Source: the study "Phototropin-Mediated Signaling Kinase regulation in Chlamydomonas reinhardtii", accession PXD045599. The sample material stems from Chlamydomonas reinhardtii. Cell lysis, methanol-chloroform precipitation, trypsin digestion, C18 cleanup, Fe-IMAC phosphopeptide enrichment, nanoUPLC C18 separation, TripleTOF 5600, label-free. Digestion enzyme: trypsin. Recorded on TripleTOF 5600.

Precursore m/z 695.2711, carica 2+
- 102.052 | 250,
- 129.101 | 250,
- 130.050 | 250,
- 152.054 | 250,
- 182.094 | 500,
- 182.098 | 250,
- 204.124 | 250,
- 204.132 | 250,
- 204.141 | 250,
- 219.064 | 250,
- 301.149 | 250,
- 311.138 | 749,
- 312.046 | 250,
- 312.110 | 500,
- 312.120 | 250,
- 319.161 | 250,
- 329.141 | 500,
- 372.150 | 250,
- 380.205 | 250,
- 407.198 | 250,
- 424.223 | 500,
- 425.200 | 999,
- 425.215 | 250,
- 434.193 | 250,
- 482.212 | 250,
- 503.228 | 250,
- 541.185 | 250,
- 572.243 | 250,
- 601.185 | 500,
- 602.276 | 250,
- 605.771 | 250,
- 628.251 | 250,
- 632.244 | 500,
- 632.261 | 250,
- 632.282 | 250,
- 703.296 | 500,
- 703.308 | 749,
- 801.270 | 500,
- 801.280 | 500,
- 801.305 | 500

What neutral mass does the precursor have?
1388.528 Da, the result of (m/z minus 1.00728) times 2.

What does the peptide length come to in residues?
Length: 12 residues.

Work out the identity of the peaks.
y2	204.132
y3	319.161
y4	434.193
y5	601.185
y7	801.270
b3	329.141
y1-H2O	129.101
y6-H3PO4	632.244
y7-H3PO4	703.296
y9-H3PO4^2	482.212
b2-H2O	182.094
b3-H2O	311.138
b3-NH3	312.120
b4-H2O	424.223
b4-NH3	425.200
b5-NH3	572.243
a3	301.149

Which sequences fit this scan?
QAELM(ox)AES(ph)DDGK
Chance of being right: 99%

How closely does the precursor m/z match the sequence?
Since the calculated m/z is 695.2656, the error works out to +7.9 ppm.

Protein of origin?
ATP-dependent Clp protease proteolytic subunit (CHLRE_12g500950v5, A8IJ60), residues 323 to 334.

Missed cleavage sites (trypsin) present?
No, none.